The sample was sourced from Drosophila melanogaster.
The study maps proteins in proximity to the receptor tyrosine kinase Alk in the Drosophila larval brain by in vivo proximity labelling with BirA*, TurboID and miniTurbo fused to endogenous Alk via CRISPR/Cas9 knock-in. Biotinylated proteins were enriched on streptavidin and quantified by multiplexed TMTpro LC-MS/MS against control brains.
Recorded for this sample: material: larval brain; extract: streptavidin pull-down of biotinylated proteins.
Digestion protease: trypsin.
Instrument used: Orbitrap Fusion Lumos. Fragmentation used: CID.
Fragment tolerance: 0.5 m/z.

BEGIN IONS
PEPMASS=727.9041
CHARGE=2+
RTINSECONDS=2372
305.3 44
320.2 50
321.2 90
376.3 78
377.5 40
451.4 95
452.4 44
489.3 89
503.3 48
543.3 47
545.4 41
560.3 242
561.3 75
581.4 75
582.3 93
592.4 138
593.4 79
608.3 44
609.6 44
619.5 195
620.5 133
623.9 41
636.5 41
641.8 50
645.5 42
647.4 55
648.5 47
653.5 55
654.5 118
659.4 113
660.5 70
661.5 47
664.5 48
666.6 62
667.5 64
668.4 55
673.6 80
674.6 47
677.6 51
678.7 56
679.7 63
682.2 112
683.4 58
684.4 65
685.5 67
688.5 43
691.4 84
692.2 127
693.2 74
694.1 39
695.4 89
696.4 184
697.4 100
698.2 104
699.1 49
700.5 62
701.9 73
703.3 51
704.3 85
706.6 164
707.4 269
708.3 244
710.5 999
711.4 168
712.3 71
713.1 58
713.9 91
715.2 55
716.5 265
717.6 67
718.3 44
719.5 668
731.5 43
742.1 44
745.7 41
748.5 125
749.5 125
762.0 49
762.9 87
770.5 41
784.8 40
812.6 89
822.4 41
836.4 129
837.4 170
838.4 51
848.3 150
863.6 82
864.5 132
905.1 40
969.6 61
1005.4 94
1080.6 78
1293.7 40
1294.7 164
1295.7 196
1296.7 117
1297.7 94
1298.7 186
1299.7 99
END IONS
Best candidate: [TMTpro]-ATDDEPAK[TMTpro] [90%]
Mods: a TMTpro tag on the N-terminus and a TMTpro tag on K8
Molecular formula: C50[13C]14H105N11[15N]4O22
Theoretical neutral mass: 1453.7910 Da
Explained intensity: 11%
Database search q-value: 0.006
Residues the ladder does not order: T2-D3, P6-A7
Annotated peaks:
376.3 → b1+
451.4 → y1+
592.4 → b3+
619.5 → y3+
707.4 → b4+
731.5 → y4-NH3+
748.5 → y4+
836.4 → b5+
863.6 → y5+